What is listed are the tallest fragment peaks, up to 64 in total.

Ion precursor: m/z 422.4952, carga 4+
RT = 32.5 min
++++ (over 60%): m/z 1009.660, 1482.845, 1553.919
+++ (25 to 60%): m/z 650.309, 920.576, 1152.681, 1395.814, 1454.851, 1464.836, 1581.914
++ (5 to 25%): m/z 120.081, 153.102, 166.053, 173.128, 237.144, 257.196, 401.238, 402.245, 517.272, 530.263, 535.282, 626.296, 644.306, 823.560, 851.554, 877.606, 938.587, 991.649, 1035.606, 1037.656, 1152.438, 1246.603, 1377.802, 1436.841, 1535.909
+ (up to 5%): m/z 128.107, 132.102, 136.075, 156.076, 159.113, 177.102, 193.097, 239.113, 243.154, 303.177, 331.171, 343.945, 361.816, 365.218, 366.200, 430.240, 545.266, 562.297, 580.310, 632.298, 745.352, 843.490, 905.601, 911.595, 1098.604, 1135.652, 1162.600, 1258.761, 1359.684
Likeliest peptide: SPRRKLISVDSRSVS
Estimated confidence: 0.99
Could also be: none
Modifications: none
Molecular formula: C70H127N25O23
Theoretical neutral mass: 1685.9537 Da
Precursor mass error: -1.2 ppm
Matched intensity: 70%
Cleavages seen: 7 of 14
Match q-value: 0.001
Protein: Interleukin-21 receptor (IL21R, Q9HBE5)
Species: Homo sapiens
Observed mass: 1685.952 Da
Residues whose order the peaks leave open: S1-I7, S11-R12
Identified fragments:
m/z 331.17: internal SRS
m/z 430.24: y4-H2O+
m/z 517.27: y5-H2O+
m/z 535.28: y5+
m/z 632.30: y6-H2O+
m/z 650.31: y6+
m/z 823.56: a7+
m/z 851.55: b7+
m/z 920.58: b8-H2O+
m/z 938.59: b8+
m/z 1009.66: a9+
m/z 1037.66: b9+
m/z 1135.65: b10-NH3+
m/z 1152.68: b10+
m/z 1377.80: b12-H2O+
m/z 1395.81: b12+
m/z 1454.85: a13+
m/z 1464.84: b13-H2O+
m/z 1482.85: b13+
m/z 1553.92: a14+
m/z 1581.91: b14+

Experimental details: Species in the dataset: Homo sapiens and Human immunodeficiency virus 1. The sample: strain: CD4.221-C*12:02; material: B lymphoblastoid cells; treatment: HIV-1 NL4-3 infection; genotype: virus wild type; time: 3 days post infection; extract: HLA class I peptides (W6/32 immunoprecipitation); fraction: odd fraction pool. Note that the peptides were measured with no protease digestion. Recorded on Q Exactive HF.